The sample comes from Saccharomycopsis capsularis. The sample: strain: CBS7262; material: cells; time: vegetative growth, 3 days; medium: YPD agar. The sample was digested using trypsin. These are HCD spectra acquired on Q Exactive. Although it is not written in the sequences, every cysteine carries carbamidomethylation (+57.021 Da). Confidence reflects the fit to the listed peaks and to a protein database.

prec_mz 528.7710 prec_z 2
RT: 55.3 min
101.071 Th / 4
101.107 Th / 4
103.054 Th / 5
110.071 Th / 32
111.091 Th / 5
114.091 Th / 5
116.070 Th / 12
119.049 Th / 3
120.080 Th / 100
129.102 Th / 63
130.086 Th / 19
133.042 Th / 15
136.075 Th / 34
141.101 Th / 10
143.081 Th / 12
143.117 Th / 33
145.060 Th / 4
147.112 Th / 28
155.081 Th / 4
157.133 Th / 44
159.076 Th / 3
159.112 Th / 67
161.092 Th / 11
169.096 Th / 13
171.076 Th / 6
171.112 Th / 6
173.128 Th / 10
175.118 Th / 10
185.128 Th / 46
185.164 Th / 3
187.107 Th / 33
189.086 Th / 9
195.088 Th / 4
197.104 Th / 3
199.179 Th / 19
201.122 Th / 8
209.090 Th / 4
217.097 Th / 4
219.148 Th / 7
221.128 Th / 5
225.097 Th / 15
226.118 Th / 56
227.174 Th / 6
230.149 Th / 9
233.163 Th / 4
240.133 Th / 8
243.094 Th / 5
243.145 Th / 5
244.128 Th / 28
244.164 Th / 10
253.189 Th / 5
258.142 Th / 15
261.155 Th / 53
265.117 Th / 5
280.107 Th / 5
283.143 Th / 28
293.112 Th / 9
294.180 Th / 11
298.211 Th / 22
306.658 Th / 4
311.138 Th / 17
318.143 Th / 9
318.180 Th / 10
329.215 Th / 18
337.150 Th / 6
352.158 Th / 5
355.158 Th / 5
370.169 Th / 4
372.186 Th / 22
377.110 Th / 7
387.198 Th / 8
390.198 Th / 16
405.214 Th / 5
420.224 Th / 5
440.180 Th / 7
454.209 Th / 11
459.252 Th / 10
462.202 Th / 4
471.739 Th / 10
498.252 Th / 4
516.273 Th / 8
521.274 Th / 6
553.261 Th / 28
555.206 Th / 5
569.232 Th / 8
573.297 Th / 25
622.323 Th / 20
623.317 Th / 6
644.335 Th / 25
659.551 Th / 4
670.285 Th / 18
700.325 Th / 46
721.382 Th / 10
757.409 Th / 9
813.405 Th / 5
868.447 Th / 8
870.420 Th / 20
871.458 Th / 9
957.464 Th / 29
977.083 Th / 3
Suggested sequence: VSGIFYENK (prob. 99%)
Modified residues: none | Monoisotopic mass: 1055.5288 Da | Mass error: -1.2 ppm | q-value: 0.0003 | From protein: glucan endo-1,3-beta-D-glucosidase (DASC09_027820, A0AAV5QKZ8) | Neutral mass: 1055.527 Da
Ion assignments: 101.107 imm. K; 120.080 imm. F; 129.102 y(1)-H2O; 130.086 y(1)-NH3; 136.075 imm. Y; 143.117 int. GI-CO; 145.060 int. SG; 147.112 y(1); 159.112 a(2); 169.096 b(2)-H2O; 171.112 int. GI; 187.107 b(2); 226.118 b(3)-H2O; 240.133 int. SGI-H2O; 243.145 y(2)-H2O; 244.128 b(3); 258.142 int. SGI; 261.155 y(2); 265.117 int. YE-CO; 283.143 int. FY-CO; 293.112 int. YE; 311.138 int. FY; 318.180 int. GIF; 372.186 y(3)-H2O; 390.198 y(3); 405.214 int. SGIF; 440.180 int. FYE; 553.261 y(4); 700.325 y(5); 813.405 y(6); 870.420 y(7); 957.464 y(8)